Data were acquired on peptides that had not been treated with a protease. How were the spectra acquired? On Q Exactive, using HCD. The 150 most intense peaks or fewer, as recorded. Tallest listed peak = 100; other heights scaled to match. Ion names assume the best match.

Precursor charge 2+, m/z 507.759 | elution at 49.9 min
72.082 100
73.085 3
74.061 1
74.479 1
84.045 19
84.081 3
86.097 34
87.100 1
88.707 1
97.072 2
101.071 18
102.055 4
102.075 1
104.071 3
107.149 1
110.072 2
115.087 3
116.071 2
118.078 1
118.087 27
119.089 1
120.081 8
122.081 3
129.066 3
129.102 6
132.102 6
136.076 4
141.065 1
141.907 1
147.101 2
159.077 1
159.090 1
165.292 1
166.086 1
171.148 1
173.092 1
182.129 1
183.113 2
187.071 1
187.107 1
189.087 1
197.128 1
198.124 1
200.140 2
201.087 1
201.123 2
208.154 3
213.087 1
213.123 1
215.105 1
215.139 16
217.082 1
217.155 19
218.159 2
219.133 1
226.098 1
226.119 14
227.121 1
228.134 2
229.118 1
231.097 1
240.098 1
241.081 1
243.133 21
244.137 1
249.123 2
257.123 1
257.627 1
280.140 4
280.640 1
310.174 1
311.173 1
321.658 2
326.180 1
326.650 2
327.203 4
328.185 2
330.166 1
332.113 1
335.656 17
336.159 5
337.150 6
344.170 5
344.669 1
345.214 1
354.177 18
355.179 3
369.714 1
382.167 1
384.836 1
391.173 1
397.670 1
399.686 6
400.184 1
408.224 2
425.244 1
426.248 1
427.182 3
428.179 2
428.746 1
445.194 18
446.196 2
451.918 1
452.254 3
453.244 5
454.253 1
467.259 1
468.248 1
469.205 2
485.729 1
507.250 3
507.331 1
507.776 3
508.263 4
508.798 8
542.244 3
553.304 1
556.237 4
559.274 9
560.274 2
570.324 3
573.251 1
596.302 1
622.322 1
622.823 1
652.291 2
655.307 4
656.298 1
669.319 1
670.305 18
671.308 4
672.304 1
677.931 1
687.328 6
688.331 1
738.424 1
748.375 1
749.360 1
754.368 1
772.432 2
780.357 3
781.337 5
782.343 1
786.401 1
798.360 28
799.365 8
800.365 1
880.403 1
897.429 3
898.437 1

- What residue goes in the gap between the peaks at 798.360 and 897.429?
  Difference 99.069, in line with valine (V) (residue mass 99.068).

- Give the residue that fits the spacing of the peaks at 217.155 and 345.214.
  For a gap of 128.059, the match is glutamine (Q), with residue mass 128.059.

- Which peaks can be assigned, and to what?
  118.087 is y1 +V, 217.155 is y2 +V, 345.214 is y3 +Q, 570.324 is y5 +PQ, 243.133 is b2 +LE, 330.166 is b3 +S, 445.194 is b4 +D, 542.244 is b5 +P, 670.305 is b6 +Q, 798.360 is b7 +Q, 897.429 is b8 +V, 327.203 is y3-H2O, 328.185 is y3-NH3, 553.304 is y5-NH3, 754.368 is y7-H2O, 427.182 is b4-H2O, 652.291 is b6-H2O, 780.357 is b7-H2O, 781.337 is b7-NH3, 880.403 is b8-NH3, 215.139 is a2, 189.087 is internal ES-CO, 198.124 is internal PQ-CO, 200.140 is internal QV-CO, 213.087 is internal DP, 217.082 is internal ES, 226.119 is internal PQ, 228.134 is internal QV, 257.123 is internal QQ, 354.177 is internal PQQ, 428.179 is internal SDPQ, 453.244 is internal PQQV, 469.205 is internal DPQQ, 72.082 is imm. V, 84.045 is imm. E-H2O, 86.097 is imm. L/I, 101.071 is imm. Q, 102.055 is imm. E, 73.085 is imm. V iso1, 87.100 is imm. L/I iso1, 102.075 is imm. Q iso1, 119.089 is y1 iso1, 218.159 is y2 iso1, 227.121 is internal PQ iso1, 244.137 is b2 iso1, 355.179 is internal PQQ iso1, 446.196 is b4 iso1, 671.308 is b6 iso1, 782.343 is b7-NH3 iso1, 799.365 is b7 iso1, 800.365 is b7 iso2, 898.437 is b8 iso1

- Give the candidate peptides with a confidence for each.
  1) LESDPQQVV (prob. 99%)